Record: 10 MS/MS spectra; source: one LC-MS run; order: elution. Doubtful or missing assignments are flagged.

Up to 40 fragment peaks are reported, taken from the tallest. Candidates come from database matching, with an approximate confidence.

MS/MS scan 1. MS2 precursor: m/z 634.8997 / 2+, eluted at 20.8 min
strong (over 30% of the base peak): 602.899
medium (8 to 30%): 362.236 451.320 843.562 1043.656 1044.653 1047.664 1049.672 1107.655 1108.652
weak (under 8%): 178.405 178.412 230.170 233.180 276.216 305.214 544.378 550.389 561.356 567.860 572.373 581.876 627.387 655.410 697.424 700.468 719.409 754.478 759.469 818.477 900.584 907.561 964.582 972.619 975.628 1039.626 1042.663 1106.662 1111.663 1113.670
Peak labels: none made
Best match: unidentified

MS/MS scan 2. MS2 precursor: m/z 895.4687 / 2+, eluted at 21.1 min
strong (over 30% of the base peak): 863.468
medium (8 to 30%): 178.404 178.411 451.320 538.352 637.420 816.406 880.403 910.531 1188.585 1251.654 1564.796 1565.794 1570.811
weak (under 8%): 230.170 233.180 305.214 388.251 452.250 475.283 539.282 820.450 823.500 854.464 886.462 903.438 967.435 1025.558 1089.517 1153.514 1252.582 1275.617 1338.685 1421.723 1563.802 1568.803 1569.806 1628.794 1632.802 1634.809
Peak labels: none made
Best match: unassigned

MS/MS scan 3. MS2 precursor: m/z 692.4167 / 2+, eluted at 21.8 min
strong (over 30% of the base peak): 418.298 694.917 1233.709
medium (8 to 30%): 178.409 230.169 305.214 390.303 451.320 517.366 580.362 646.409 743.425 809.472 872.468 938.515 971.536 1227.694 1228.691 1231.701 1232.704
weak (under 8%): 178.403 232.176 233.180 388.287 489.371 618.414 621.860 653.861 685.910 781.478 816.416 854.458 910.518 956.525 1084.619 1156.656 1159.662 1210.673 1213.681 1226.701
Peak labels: none made
Best match: unassigned

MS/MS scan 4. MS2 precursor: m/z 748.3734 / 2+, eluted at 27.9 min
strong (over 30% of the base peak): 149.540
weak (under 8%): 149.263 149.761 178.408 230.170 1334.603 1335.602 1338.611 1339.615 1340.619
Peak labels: none made
Best match: no reliable match

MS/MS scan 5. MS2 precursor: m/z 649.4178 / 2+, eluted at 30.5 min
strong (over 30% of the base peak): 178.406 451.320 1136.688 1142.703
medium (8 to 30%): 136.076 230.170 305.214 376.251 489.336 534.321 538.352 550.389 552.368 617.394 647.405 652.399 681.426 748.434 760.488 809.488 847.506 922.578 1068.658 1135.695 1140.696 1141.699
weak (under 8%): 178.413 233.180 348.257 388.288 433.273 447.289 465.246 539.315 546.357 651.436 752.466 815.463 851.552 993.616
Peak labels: 451.320: y1 +K(tmtpro), 538.352: y2 +S, 651.436: y3 +L, 851.552: y5 +SL, 376.251: b1 +(tmtpro)-A, 447.289: b2 +A, 534.321: b3 +S, 647.405: b4 +L, 760.488: b5 +L, 348.257: a1, 305.214: cleaved tag
Best match: (tmtpro)-AASLLSK(tmtpro) (0.90)
Mods: a TMTpro tag on the N-terminus and a TMTpro tag on K7
Chemical formula: C46[13C]14H106N10[15N]4O16
Precursor error: -4.0 ppm
Organism: Homo sapiens
Likely interfering peptide: (tmtpro)-ALGAMVK(tmtpro), charge 2, m/z 649.41; its peaks: 489.336: b2, 546.357: b3, 550.389: y2, 617.394: b4, 681.426: y3, 748.434: b5, 752.466: y4, 809.488: y5, 847.506: b6

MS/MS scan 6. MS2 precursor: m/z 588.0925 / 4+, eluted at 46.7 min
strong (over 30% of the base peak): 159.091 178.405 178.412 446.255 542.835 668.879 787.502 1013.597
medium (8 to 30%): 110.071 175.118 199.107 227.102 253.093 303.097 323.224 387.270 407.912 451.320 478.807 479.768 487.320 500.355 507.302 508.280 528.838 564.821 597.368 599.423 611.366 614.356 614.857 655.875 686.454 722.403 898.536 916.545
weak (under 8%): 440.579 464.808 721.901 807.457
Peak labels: none made
Best match: none found

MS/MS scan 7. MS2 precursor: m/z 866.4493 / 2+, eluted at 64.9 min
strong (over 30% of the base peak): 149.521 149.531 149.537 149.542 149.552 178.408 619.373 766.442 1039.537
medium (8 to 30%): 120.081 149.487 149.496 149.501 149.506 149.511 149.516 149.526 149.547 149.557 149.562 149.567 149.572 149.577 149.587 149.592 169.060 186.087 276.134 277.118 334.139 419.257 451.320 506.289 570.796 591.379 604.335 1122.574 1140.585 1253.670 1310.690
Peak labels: none made
Best match: not identified

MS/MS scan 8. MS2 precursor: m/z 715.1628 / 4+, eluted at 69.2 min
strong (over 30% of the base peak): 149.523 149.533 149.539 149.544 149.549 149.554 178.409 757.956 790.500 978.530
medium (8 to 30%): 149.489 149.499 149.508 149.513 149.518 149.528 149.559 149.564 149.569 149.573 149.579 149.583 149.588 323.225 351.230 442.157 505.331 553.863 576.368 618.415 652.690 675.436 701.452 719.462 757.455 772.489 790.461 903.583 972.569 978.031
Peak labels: none made
Best match: no reliable match

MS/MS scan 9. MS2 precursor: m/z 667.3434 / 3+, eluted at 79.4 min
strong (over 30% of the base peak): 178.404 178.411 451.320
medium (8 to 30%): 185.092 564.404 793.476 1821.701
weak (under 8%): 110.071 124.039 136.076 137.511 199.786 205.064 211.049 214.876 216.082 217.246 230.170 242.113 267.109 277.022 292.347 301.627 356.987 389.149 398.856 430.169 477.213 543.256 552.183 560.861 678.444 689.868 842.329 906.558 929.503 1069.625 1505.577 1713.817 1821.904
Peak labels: 451.320: y1 +K(tmtpro), 564.404: y2 +L, 678.444: y3 +N, 793.476: y4 +D, 906.558: y5 +L, 1069.625: y6 +Y, 185.092: b2 +(ac)-AA, 242.113: b3 +G, 389.149: b4 +M(ox), 430.169: internal EHY, 543.256: internal YLEH, 110.071: H immonium, 136.076: Y immonium
Best match: (ac)-AAGM(ox)YLEHYLDNLK(tmtpro) (0.99)
Mods: acetylation on the N-terminus, oxidation on M4 and a TMTpro tag on K14
Chemical formula: C84[13C]7H139N19[15N]2O27S
Precursor error: +1.9 ppm
Organism: Homo sapiens

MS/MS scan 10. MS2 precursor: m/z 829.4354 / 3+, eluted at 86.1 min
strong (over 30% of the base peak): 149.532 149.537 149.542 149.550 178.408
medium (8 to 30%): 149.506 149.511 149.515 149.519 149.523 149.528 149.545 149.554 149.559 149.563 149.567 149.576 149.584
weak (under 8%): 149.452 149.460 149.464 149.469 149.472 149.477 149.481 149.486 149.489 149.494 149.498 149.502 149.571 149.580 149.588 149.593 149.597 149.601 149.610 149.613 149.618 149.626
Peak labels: none made
Best match: none found

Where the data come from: Origin (species): Homo sapiens. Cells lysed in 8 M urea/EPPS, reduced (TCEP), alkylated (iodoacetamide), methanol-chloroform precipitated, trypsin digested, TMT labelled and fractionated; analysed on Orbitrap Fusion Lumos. Protein digestion was performed with trypsin. Acquisition: HCD on Orbitrap Fusion Lumos.